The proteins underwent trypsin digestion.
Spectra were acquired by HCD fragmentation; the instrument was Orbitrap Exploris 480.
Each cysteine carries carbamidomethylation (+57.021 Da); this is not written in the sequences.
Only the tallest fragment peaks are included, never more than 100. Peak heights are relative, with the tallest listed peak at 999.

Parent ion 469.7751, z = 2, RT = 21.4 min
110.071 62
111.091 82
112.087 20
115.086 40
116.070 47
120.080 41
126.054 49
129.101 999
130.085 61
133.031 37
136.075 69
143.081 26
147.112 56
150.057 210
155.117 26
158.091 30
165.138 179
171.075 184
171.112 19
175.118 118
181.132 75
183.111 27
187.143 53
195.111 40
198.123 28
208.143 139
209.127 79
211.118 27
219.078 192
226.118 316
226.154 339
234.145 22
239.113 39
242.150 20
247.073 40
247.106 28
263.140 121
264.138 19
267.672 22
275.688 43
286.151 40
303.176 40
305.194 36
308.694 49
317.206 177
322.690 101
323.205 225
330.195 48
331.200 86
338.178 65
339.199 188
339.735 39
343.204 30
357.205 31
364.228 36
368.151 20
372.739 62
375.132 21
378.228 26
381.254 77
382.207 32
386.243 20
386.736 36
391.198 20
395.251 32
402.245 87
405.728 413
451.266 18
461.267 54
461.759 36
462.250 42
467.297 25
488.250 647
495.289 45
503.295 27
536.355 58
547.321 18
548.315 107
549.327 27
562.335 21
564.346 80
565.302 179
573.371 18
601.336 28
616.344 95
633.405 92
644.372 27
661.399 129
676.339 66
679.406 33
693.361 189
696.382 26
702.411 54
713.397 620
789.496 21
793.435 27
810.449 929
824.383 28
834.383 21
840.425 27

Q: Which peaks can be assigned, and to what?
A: 150.06 is y1; 263.14 is y2; 391.20 is y3; 488.25 is y4; 616.34 is y5; 713.40 is y6; 357.21 is y6++; 810.45 is y7; 405.73 is y7++; 226.15 is b2; 323.21 is b3; 789.50 is b7; 395.25 is b7++; 208.14 is b2-H2O; 209.13 is b2-NH3; 305.19 is b3-H2O; 330.20 is b6-NH3++; 386.24 is b7-H2O++; 386.74 is b7-NH3++; 461.27 is p-NH3++; 195.11 is internal PP; 198.12 is internal PQ-CO; 226.12 is internal PQ; 242.15 is internal QL; 339.20 is internal PQL; 451.27 is internal PKPQ; 467.30 is internal KPQL; 548.32 is internal PPKPQ; 564.35 is internal PKPQL; 661.40 is internal PPKPQL

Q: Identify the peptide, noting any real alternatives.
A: KPPKPQLM
Confidence: 0.99

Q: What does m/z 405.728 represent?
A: m/z 405.728 is y7++: the last 7 residues (PPKPQLM), charge 2+.